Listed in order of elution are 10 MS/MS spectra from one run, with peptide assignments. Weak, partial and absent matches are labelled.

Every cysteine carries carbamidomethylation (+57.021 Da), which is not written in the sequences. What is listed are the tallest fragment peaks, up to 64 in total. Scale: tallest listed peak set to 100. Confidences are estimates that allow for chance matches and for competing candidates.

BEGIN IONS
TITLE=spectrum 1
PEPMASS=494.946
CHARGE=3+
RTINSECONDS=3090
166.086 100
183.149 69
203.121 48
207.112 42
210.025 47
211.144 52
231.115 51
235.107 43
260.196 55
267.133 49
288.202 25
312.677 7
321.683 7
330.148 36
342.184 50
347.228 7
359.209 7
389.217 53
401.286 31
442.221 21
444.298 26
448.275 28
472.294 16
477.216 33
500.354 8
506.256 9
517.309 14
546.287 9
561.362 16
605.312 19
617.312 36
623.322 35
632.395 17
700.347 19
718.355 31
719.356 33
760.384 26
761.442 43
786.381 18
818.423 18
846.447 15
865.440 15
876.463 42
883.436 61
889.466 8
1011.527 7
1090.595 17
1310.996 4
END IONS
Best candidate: KVMIKPYKPMTF (very strong)
Calculated mass: 1481.8139 Da
Bond coverage: 7 of 11
Observed mass: 1481.816 Da
Cleavage: one end was not made by the enzyme
Identified fragments:
* 166.086 = y1
* 267.133 = y2
* 623.322 = y5
* 786.381 = y6
* 883.436 = y7
* 442.221 = y7^2
* 1011.527 = y8
* 359.209 = b3
* 472.294 = b4
* 477.216 = y4-18
* 605.312 = y5-18
* 211.144 = b2-17
* 342.184 = b3-17
* 444.298 = a4
* 330.148 = internal PMT
* 389.217 = internal KPY
* 517.309 = internal KPYK
* 617.312 = internal PYKPM
* 718.355 = internal PYKPMT

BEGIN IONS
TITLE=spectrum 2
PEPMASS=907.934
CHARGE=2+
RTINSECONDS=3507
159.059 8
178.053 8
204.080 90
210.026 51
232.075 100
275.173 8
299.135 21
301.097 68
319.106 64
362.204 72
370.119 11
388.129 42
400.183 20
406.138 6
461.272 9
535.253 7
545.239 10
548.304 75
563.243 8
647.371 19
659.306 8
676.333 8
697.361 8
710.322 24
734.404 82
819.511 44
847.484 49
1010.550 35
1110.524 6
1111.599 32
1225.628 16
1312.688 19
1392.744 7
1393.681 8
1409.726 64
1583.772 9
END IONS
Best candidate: CASSPSNTYLSVSVSQK (moderate)
Observed mass: 1813.853 Da
Identified fragments:
* 275.173 = y2
* 362.204 = y3
* 461.272 = y4
* 548.304 = y5
* 647.371 = y6
* 734.404 = y7
* 847.484 = y8
* 1010.550 = y9
* 1111.599 = y10
* 1409.726 = y13
* 232.075 = b2
* 319.106 = b3
* 406.138 = b4
* 301.097 = b3-18
* 388.129 = b4-18
* 204.080 = a2
* 299.135 = internal PSN
* 400.183 = internal PSNT
* 563.243 = internal PSNTY
* 676.333 = internal PSNTYL

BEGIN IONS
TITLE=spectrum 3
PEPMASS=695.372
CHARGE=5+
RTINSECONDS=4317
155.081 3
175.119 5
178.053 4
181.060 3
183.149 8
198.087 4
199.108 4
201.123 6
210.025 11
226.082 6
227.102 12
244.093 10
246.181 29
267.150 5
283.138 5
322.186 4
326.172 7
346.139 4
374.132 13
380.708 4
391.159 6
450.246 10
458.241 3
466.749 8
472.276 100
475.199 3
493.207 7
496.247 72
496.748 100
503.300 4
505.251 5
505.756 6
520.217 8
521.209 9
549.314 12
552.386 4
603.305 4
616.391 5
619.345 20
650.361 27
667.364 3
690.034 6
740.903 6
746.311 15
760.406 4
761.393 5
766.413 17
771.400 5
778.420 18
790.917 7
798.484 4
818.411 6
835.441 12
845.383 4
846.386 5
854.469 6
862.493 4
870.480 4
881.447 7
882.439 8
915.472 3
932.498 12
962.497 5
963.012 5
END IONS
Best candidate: KVM[Oxidation]IKPYKPMTFVQTDKPIYNPGQTVQFR isolated at M+2 (weak) / KVM[Oxidation]IKPYKPMTFVQTDKPIYN[Deamidated]PGQTVQFR isolated at M+1 (very weak) / KVMIKPYKPM[Oxidation]TFVQTDKPIYNPGQTVQFR isolated at M+2 (very weak)
Observed mass: 3471.824 Da (M+2 peak)
Identified fragments (best match):
* 175.119 = y1
* 322.186 = y2
* 450.246 = y3
* 549.314 = y4
* 650.361 = y5
* 778.420 = y6
* 835.441 = y7
* 932.498 = y8
* 466.749 = y8^2
* 616.391 = b5
* 740.903 = b12^2
* 854.469 = b14^2
* 962.497 = b16^2
* 760.406 = y6-18
* 761.393 = y6-17
* 380.708 = y6-18^2
* 818.411 = y7-17
* 915.472 = y8-17
* 458.241 = y8-17^2
* 552.386 = b5-64
* 283.138 = internal PGQ

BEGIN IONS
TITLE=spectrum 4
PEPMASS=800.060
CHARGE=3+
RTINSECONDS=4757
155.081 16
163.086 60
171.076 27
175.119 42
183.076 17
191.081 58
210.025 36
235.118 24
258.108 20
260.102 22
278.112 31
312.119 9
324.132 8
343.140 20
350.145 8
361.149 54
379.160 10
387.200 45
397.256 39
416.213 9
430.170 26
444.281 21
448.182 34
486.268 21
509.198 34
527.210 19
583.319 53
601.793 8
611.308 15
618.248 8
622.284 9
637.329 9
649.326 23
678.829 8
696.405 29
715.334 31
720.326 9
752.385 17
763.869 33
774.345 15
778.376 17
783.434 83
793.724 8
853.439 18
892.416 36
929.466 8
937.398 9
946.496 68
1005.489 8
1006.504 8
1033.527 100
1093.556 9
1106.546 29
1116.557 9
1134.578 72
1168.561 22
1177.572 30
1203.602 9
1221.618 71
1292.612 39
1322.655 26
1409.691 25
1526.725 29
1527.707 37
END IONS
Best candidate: QAENTLLTPHDATLNEYVPDR isolated at M+1 (strong)
Calculated mass: 2396.1608 Da
Bond coverage: 12 of 20
Observed mass: 2397.158 Da (M+1 peak)
Identified fragments:
* 175.119 = y1
* 387.200 = y3
* 486.268 = y4
* 649.326 = y5
* 778.376 = y6
* 892.416 = y7
* 1005.489 = y8
* 1106.546 = y9
* 1177.572 = y10
* 1292.612 = y11
* 715.334 = y12^2
* 1526.725 = y13
* 763.869 = y13^2
* 183.076 = b2-17
* 312.119 = b3-17
* 527.210 = b5-17
* 752.385 = b7-18
* 853.439 = b8-18
* 601.793 = b11-18^2
* 793.724 = parent-18^3
* 324.132 = internal HDA
* 350.145 = internal PHD

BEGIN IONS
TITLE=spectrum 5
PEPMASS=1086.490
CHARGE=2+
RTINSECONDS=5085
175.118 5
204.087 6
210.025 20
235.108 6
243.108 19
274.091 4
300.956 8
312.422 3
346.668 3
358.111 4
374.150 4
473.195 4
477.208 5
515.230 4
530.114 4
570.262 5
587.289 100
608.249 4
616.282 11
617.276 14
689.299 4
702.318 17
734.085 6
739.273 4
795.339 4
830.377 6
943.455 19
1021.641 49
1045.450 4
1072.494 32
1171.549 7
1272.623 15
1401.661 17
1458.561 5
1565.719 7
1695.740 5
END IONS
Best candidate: SFNQMYETVELQDPNSNR (very strong)
Calculated mass: 2170.9589 Da
Bond coverage: 12 of 17
Observed mass: 2170.965 Da
Cleavage: one end was not made by the enzyme
Identified fragments:
* 175.118 = y1
* 587.289 = y5
* 702.318 = y6
* 830.377 = y7
* 943.455 = y8
* 1072.494 = y9
* 1171.549 = y10
* 1272.623 = y11
* 1401.661 = y12
* 1695.740 = y14
* 235.108 = b2
* 477.208 = b4
* 608.249 = b5
* 570.262 = y5-17
* 243.108 = internal NQ
* 374.150 = internal NQM

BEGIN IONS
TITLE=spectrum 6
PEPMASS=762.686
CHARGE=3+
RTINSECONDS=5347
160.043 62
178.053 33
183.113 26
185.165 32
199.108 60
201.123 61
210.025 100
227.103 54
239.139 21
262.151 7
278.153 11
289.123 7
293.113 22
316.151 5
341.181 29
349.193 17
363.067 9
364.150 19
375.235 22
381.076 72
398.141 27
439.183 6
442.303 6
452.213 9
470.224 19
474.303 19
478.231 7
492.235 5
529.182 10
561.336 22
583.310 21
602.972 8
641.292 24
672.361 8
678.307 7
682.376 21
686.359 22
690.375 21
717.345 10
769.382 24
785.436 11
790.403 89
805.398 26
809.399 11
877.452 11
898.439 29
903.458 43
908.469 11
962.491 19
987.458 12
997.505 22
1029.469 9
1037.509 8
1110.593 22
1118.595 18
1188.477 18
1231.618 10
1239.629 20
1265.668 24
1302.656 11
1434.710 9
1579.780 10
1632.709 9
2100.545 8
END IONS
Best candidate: HEGEYAFEAVNEAGKTTTSSR isolated at M+2 (very weak) / HEGEYAFEAVN[Deamidated]EAGKTTTSSR isolated at M+1 (very weak)
The 1 Da shift has two readings: isotope or deamidation.
Observed mass: 2285.036 Da (M+2 peak)
Identified fragments (best match):
* 262.151 = y2
* 908.469 = y9
* 1037.509 = y10
* 1632.709 = b15
* 717.345 = y14-17^2
* 1579.780 = y15-18
* 790.403 = y15-18^2

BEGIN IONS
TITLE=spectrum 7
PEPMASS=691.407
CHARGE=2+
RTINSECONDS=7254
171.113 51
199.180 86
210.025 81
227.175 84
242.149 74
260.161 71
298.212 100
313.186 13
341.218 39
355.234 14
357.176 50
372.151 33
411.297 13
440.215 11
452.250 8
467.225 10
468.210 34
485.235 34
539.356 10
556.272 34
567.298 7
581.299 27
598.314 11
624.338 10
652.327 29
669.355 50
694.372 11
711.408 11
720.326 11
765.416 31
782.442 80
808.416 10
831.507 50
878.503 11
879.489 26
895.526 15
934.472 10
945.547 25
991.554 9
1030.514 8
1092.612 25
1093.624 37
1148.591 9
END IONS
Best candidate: IIAIQNEILNLQ (very strong)
Calculated mass: 1380.7977 Da
Bond coverage: 7 of 11
Observed mass: 1380.799 Da
Cleavage: one end was not made by the enzyme
Identified fragments:
* 260.161 = y2
* 227.175 = b2
* 298.212 = b3
* 411.297 = b4
* 539.356 = b5
* 782.442 = b7
* 895.526 = b8
* 242.149 = y2-18
* 357.176 = y3-17
* 711.408 = y6-18
* 765.416 = b7-17
* 878.503 = b8-17
* 199.180 = a2
* 313.186 = internal AIQ
* 341.218 = internal ILN
* 372.151 = internal QNE
* 485.235 = internal IQNE

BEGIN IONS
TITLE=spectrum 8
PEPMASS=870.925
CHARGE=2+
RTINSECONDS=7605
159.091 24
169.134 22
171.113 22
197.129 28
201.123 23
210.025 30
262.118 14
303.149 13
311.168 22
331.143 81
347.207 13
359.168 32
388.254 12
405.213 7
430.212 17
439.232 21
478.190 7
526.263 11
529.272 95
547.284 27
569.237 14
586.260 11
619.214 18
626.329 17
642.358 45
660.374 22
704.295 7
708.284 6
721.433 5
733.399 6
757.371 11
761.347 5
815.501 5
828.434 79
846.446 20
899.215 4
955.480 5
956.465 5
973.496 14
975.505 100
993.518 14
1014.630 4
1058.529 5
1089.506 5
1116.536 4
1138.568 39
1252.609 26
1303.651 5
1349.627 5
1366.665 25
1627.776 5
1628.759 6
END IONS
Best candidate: no peptide assigned
Observed mass: 1739.835 Da

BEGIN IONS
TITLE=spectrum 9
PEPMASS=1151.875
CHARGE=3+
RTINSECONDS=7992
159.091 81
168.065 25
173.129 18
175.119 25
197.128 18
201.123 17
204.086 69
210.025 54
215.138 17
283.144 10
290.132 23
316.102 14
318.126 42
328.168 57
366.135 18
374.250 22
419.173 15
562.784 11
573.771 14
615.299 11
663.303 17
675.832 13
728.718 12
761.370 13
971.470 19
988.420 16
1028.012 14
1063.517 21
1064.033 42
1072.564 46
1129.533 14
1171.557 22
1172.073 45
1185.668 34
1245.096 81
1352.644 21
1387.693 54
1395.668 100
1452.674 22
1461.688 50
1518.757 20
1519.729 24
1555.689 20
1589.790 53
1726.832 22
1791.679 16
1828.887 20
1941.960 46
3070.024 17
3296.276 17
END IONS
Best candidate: LTMWMSDVFSEAIS[Formyl]THAMSDIAQQIEEAKR (very weak)
Observed mass: 3452.603 Da
Identified fragments:
* 175.119 = y1
* 374.250 = y3
* 1072.564 = y9
* 1185.668 = y10
* 1387.693 = y12
* 1518.757 = y13
* 1589.790 = y14
* 1726.832 = y15
* 1064.033 = y19^2
* 1172.073 = y21^2
* 1352.644 = y24^2
* 1461.688 = y26^2
* 215.138 = b2
* 663.303 = b5
* 615.299 = y5-17
* 1452.674 = y26-18^2
* 197.128 = b2-18
* 328.168 = b3-18
* 290.132 = internal MW-28
* 318.126 = internal MW
* 419.173 = internal TMW
* 159.091 = immonium W

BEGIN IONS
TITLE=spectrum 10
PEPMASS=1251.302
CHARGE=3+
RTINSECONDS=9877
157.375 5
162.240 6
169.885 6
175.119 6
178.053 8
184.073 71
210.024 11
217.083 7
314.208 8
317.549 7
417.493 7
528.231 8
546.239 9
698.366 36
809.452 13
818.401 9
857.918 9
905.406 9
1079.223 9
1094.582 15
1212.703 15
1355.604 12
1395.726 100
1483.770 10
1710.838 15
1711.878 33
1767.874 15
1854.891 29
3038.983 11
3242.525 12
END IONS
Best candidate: TDSLEVEM[Oxidation]TSYVLLALLSGPSMPGFGLDYSTAIVR isolated at M+3 (strong)
Calculated mass: 3747.8627 Da
Bond coverage: 9 of 34
Observed mass: 3750.884 Da (M+3 peak)
Identified fragments:
* 175.119 = y1
* 809.452 = y7
* 1094.582 = y10
* 1395.726 = y13
* 698.366 = y13^2
* 1710.838 = y16
* 1767.874 = y17
* 1854.891 = y18
* 217.083 = b2
* 546.239 = b5
* 528.231 = b5-18
* 314.208 = internal LLS

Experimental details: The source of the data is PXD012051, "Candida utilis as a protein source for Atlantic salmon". The origin of the sample is Salmo salar. The sample: material: blood plasma. The proteins were cleaved with trypsin. Tandem mass spectra were obtained on Q Exactive.